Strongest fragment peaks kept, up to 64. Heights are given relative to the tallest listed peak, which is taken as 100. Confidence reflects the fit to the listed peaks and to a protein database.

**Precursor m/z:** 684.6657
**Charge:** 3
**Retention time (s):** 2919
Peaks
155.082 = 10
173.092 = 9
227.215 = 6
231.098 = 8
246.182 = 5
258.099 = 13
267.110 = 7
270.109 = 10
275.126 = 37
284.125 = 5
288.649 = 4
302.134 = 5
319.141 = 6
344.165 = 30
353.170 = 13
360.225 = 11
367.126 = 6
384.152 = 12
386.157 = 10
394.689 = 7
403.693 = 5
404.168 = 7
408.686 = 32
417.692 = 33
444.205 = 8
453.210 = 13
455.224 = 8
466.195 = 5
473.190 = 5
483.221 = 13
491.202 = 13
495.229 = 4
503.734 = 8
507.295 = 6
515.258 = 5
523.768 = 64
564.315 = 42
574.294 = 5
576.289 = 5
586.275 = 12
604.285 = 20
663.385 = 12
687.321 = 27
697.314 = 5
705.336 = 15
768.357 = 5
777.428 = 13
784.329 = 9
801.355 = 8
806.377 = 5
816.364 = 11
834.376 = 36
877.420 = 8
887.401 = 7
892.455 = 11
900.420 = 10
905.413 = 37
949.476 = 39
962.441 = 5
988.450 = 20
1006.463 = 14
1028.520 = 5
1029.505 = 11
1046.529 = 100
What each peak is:
246.182: y2 +VK
360.225: y3 +N
507.295: y4 +F
564.315: y5 +G
663.385: y6 +V
777.428: y7 +N
892.455: y8 +D
949.476: y9 +G
1046.529: y10 +P
523.768: y10^2
574.294: y11^2 +T
275.126: b2 +HH
404.168: b3 +E
491.202: b4 +S
604.285: b5 +L
705.336: b6 +T
353.170: b6^2
834.376: b7 +E
417.692: b7^2
905.413: b8 +A
453.210: b8^2
1006.463: b9 +T
503.734: b9^2
1028.520: y10-H2O
1029.505: y10-NH3
515.258: y10-NH3^2
386.157: b3-H2O
473.190: b4-H2O
586.275: b5-H2O
687.321: b6-H2O
344.165: b6-H2O^2
816.364: b7-H2O
408.686: b7-H2O^2
887.401: b8-H2O
444.205: b8-H2O^2
988.450: b9-H2O
576.289: a5
806.377: a7
877.420: a8
155.082: internal PG
173.092: internal AT
231.098: internal TE
267.110: internal HE
270.109: internal PGD
284.125: internal TEA-H2O
302.134: internal TEA
319.141: internal GFN
384.152: internal PGDN
483.221: internal PGDNV
Candidate: HHESLTEATPGDNVGFNVK, firm, 99%
Mods: none; Molecular formula: C88H134N26O31; Error: +2.2 ppm; Share of listed intensity explained: 89%; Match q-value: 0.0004; Termini: one end was not made by the enzyme; Residues whose order the peaks leave open: V18-K19

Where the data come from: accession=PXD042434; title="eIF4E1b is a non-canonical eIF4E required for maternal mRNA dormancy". Origin (species): Danio rerio. The proteins had been digested by trypsin. Which fragmentation method? HCD.